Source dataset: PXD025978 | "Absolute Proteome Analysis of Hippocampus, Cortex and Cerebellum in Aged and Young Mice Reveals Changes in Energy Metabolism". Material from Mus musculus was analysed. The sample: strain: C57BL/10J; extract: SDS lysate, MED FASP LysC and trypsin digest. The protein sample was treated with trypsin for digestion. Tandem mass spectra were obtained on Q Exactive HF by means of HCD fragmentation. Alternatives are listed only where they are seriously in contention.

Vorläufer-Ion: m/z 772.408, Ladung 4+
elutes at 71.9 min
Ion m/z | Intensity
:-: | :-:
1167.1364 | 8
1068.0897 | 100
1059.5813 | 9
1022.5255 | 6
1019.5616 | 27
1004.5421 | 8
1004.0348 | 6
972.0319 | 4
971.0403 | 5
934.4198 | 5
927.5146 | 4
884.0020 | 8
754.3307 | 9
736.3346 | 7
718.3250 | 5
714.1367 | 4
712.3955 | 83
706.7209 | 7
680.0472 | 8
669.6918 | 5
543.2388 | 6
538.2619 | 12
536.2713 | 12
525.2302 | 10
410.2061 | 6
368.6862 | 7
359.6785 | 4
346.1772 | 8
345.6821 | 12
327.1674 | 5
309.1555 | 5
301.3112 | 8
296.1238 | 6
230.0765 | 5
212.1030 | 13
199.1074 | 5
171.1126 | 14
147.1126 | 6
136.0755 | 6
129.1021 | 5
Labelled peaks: 1068.09 = y20(2+), 712.40 = y20(3+), 1019.56 = y19(2+), 171.11 = internal-TP-28, 212.10 = internal-PN, 538.26 = internal-PAGTPN, 525.23 = b6-18, 1059.58 = y20-17(2+), 754.33 = b8, 680.05 = y19(3+), 884.00 = y16(2+), 1167.14 = y22(2+), 296.12 = b3-18, 410.21 = internal-TPNP, 147.11 = y1, 543.24 = b6, 327.17 = internal-PAGT, 971.04 = y18(2+), 199.11 = internal-TP, 129.10 = y1-18, 934.42 = b10-18, 309.16 = internal-PNP, 927.51 = y17(2+)
What it could be:
1. ESPAGTPNPTPPSSPSVGGVPWRTRLNSIK, fairly high, 90%
Calculated monoisotopic mass: 3085.5945 Da | Matched intensity: 76% | Bond coverage: 8 of 29 | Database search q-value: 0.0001 | Source protein: Serine/threonine-protein kinase BRSK2 (Brsk2, Q69Z98) | Measured neutral mass: 3085.603 Da | Stretches of unproven order: E1-T6, P7-N8, P9-T10, P15-I29